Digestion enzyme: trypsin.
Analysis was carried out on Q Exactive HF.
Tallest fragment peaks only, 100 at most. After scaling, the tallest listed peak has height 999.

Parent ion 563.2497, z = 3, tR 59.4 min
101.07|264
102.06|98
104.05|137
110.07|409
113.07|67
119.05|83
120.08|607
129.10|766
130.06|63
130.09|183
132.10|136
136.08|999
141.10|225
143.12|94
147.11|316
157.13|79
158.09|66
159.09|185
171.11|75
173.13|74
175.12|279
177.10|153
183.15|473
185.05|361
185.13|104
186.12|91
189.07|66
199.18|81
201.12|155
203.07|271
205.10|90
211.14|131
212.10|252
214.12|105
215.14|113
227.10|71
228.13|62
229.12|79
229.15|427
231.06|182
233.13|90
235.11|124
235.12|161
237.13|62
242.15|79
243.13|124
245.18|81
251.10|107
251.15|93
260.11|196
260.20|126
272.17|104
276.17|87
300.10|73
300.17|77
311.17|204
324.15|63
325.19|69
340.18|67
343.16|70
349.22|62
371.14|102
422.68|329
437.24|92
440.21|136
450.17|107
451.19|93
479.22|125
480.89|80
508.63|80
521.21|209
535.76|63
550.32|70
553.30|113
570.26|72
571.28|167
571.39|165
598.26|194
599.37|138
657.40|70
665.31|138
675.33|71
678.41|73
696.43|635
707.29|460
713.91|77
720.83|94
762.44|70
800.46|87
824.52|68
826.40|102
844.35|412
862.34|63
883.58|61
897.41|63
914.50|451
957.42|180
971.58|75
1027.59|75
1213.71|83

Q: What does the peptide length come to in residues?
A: Number of residues: 14.

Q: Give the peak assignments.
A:
  101.07 immonium Q
  104.05 immonium M
  110.07 immonium H
  158.09 y1-NH3
  159.09 immonium W
  175.12 y1
  203.07 a2
  231.06 b2
  260.11 int. GMA
  422.68 y6++
  450.17 y3
  479.22 y7++
  521.21 y4
  535.76 y8++
  571.28 y9++
  665.31 y11++
  707.29 y5
  720.83 y12-NH3++
  844.35 y6
  957.42 y7

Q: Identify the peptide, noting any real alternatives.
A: DDQGMALLHWAC[Carbamidomethyl]DR
Estimated confidence: 99%
Lower-ranked matches: n/a

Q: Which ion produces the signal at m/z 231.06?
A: m/z 231.06 is identified as b2, representing the first 2 residues (DD), charge 1+.

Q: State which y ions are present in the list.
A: y1, y3, y4, y5, y6, y7, y8, y9 and y11.

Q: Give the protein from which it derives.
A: Acyl-CoA-binding domain-containing protein 6 (LOC116296912, A0A6P8I758, Actinia tenebrosa), residues 170 to 183.